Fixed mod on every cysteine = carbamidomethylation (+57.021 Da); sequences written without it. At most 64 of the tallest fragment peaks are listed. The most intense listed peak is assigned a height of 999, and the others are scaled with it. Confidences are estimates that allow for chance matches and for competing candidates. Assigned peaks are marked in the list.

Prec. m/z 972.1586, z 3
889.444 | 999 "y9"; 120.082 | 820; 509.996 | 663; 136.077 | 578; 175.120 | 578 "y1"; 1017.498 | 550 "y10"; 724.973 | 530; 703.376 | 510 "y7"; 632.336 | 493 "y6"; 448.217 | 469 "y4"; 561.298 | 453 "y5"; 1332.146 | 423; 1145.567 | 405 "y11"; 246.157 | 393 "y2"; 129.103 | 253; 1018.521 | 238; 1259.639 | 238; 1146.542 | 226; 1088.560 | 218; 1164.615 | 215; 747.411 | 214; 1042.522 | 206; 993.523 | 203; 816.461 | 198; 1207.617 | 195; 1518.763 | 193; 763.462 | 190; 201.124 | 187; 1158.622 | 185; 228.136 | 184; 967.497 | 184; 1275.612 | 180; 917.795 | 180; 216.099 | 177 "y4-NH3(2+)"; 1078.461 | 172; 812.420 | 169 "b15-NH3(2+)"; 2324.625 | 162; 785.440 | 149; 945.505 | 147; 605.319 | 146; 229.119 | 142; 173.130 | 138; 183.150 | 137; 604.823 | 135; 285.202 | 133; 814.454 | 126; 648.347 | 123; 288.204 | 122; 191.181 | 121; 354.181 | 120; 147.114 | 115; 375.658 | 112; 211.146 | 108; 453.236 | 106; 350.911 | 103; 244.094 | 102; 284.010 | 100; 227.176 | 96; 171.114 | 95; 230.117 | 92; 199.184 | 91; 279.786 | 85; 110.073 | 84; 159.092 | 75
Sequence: (carb)-AKCQRAKLEAAVAEAEQQGEAALSDAR (90%)
Chemical formula: C118H200N40O44S; Calculated monoisotopic mass: 2913.4363 Da; Precursor mass error: +6.1 ppm; Bond coverage: 9 of 26; Source protein: Keratin, type II cuticular Hb5 (KRT85, P78386); Location: 356-382; Protein's organism: Homo sapiens; Precursor neutral mass: 2913.454 Da; Order not fixed by the main ion series: A1-E16, G19-E20, S24-D25

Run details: The sample derives from Homo sapiens. Which fragmentation method? HCD.